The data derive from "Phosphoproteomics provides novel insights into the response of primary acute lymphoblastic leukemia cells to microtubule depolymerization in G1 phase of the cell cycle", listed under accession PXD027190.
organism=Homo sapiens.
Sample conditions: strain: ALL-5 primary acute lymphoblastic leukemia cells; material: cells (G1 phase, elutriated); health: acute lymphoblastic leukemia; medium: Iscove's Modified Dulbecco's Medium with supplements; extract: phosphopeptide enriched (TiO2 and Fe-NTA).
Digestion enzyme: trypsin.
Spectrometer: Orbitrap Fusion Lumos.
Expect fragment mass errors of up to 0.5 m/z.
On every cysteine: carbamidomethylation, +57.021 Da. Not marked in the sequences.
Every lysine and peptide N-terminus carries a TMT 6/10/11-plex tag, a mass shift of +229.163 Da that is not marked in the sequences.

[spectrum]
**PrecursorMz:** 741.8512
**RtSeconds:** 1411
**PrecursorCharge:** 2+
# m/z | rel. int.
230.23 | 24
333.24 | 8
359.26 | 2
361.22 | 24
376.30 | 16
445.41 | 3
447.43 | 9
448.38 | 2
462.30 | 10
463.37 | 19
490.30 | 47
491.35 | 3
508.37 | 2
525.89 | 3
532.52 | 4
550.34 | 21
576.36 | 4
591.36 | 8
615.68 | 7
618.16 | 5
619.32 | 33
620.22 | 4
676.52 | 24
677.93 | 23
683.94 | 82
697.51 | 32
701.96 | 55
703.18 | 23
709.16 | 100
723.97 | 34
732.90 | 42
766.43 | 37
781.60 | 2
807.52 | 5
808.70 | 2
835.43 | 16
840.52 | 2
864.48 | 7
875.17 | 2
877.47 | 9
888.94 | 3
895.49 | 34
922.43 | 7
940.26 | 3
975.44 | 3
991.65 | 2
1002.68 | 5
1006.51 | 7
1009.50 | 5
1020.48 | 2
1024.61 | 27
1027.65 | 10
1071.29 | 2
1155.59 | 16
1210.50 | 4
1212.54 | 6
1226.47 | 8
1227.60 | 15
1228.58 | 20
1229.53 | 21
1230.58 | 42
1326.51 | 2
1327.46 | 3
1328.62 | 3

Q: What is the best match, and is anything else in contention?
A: MEES[Phospho]FSSK [0.99]

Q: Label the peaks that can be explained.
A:
m/z 490.30: b2+
m/z 732.90: prec-H2O++
m/z 766.43: y5-H3PO4+
m/z 895.49: y6-H3PO4+
m/z 619.32: b3+
m/z 697.51: y4+
m/z 1024.61: y7-H3PO4+
m/z 361.22: b1+
m/z 550.34: y3+
m/z 463.37: y2+
m/z 376.30: y1+
m/z 835.43: b5-H3PO4+
m/z 462.30: a2+
m/z 591.36: a3+
m/z 333.24: a1+
m/z 864.48: y5+
m/z 922.43: b6-H3PO4+
m/z 1009.50: b7-H3PO4+
m/z 620.22: b3+ M+1
m/z 445.41: y2-H2O+
m/z 491.35: b2+ M+1
m/z 975.44: y6-H2O+
m/z 359.26: y1-NH3+
m/z 1020.48: b6+

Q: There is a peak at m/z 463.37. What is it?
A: The peak at m/z 463.37 belongs to y2+, i.e. the last 2 residues (SK), charge 1+.